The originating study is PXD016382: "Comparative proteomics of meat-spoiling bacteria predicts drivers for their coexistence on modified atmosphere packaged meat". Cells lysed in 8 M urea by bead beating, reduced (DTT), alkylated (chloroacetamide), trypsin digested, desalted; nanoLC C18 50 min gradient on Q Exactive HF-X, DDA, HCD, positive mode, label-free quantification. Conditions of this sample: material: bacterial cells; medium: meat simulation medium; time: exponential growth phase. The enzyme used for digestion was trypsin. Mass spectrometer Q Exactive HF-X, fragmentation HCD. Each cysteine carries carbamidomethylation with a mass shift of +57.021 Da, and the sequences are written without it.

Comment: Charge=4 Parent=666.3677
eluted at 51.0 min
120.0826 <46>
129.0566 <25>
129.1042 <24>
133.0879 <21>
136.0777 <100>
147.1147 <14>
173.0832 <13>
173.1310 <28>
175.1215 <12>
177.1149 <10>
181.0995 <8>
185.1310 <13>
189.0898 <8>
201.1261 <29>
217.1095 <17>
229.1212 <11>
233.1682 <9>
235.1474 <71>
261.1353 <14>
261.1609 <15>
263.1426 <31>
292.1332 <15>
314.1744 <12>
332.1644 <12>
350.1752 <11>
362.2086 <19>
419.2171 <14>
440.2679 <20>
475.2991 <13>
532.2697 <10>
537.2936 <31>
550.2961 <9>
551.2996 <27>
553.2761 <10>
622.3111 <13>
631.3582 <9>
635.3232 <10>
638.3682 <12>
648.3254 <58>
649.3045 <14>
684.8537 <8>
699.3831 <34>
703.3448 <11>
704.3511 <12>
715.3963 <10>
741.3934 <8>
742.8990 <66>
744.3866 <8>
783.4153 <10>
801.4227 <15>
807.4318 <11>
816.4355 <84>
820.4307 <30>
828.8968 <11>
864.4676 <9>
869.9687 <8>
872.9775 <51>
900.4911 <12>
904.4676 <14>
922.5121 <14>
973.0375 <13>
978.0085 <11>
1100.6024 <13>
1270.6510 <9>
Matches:
- VYSLGPTTVIFSGADTHKDVVLTNK	99%
Modified residues: none
Calculated mass: 2661.4014 Da
Error: +15.1 ppm
Backbone bonds with an ion: 13 of 24
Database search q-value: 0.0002
Identified fragments:
F immonium: 120.0826
y1-H2O: 129.1042
Y immonium: 136.0777
y1: 147.1147
SL-CO internal: 173.1310
SL internal: 201.1261
a2: 235.1474
y2: 261.1609
b2: 263.1426
FSG internal: 292.1332
DVV internal: 314.1744
b3-H2O: 332.1644
b3: 350.1752
y3: 362.2086
y4: 475.2991
y13^2: 699.3831
y14^2: 742.8990
y15-H2O^2: 807.4318
y15^2: 816.4355
y16-NH3^2: 864.4676
y16^2: 872.9775
b9-H2O: 900.4911
y17^2: 922.5121
y18^2: 973.0375
y21^2: 1100.6024